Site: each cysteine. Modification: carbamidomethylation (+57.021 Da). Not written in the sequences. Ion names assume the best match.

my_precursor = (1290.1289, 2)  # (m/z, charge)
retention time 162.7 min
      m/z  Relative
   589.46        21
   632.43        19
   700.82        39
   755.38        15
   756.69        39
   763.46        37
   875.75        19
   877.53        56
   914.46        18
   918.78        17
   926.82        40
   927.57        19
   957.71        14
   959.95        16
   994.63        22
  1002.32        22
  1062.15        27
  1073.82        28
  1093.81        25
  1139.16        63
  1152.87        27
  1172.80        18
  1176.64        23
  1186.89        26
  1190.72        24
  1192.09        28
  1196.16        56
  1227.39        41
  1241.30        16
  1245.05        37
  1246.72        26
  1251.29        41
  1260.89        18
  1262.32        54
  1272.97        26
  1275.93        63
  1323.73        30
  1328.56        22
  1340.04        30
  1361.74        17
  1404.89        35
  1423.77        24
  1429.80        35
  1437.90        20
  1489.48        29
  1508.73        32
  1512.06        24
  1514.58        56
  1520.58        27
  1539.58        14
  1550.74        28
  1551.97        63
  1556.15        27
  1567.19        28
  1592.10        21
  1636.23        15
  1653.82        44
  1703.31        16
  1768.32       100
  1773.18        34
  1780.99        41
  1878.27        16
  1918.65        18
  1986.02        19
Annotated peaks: no ion series assigned
Rank 1: unassigned
Precursor neutral mass: 2578.243 Da

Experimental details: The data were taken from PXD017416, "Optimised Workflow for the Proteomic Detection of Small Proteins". Sample: Bacillus subtilis subsp. subtilis str. 168. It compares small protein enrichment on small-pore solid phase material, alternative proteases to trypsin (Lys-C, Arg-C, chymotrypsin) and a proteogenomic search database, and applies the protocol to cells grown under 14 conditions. Sample details: strain: 168 trp+; material: cells; extract: Lys-C digest; method: LTQ Orbitrap Elite, CID. The sample was digested using trypsin. Fragmentation was carried out by CID. Fragment masses are of low resolution, good to about 0.5 m/z.